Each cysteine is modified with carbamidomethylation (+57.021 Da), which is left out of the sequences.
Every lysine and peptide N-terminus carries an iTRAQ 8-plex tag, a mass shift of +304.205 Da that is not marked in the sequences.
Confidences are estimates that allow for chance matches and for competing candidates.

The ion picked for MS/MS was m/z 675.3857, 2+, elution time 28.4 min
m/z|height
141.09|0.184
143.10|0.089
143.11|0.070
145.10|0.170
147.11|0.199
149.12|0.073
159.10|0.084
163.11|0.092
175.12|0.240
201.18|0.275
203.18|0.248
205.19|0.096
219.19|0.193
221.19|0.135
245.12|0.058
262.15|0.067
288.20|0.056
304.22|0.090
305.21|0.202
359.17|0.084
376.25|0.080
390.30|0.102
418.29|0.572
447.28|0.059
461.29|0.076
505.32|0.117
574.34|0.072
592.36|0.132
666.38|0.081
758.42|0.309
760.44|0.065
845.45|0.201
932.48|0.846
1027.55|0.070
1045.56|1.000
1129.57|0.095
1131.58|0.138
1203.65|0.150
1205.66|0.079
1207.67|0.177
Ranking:
  LSSPATLNSR | 99%
Elemental formula: C50[13C]7H100N17[15N]O19; Theoretical neutral mass: 1348.7617 Da; Intensity explained: 41%; From protein: Trypsin (P00761); Neutral mass: 1348.757 Da; Residues whose order the peaks leave open: P4-A5, T6-N8
What each peak is: 175.12 -> y1+ | 262.15 -> y2+ | 758.42 -> y7+ | 845.45 -> y8+ | 932.48 -> y9+ | 418.29 -> b1+ | 505.32 -> b2+ | 592.36 -> b3+ | 760.44 -> b5+ | 245.12 -> y2-NH3+ | 359.17 -> y3-NH3+ | 574.34 -> b3-H2O+ | 390.30 -> a1+ | 666.38 -> p-H2O++

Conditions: Taxon: Penaeus vannamei. The sample: material: hepatopancreas; treatment: white spot syndrome virus infection; time: 12 h post infection. Proteolysis was carried out with trypsin. Spectrometer: Q Exactive HF.